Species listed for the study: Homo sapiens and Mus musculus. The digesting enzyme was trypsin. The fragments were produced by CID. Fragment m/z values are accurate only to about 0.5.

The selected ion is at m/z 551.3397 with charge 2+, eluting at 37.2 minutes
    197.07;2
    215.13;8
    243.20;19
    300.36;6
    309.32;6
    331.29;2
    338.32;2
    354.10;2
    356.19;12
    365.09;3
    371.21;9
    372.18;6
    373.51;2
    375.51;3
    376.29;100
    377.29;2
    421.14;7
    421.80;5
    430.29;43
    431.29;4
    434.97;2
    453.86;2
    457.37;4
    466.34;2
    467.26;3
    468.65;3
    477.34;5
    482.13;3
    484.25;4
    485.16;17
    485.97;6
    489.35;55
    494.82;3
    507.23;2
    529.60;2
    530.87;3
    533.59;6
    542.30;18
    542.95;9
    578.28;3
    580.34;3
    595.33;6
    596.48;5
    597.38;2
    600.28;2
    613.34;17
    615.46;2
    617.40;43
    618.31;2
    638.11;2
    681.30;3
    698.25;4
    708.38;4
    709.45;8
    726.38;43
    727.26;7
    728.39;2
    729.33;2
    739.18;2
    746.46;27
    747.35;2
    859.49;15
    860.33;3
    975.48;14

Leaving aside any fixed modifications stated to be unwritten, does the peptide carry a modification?
Yes, the peptide is modified: a TMT 6/10/11-plex tag on K7.

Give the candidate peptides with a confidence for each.
LELEQLK(tmt)
Est. probability: 99%

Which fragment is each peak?
  376.29 y1
  489.35 y2
  617.40 y3
  746.46 y4
  859.49 y5
  430.29 y5^2+
  494.82 y6^2+
  243.20 b2
  356.19 b3
  485.16 b4
  613.34 b5
  726.38 b6
  338.32 b3-18
  467.26 b4-18
  595.33 b5-18
  708.38 b6-18
  709.45 b6-17
  215.13 a2
  542.30 precursor-18^2+
  377.29 y1 iso1
  485.97 b4 iso1
  618.31 y3 iso1
  727.26 b6 iso1
  747.35 y4 iso1
  860.33 y5 iso1

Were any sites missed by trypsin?
None.

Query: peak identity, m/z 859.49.
m/z 859.49 represents y5, namely the last 5 residues (LEQLK), charge 1+.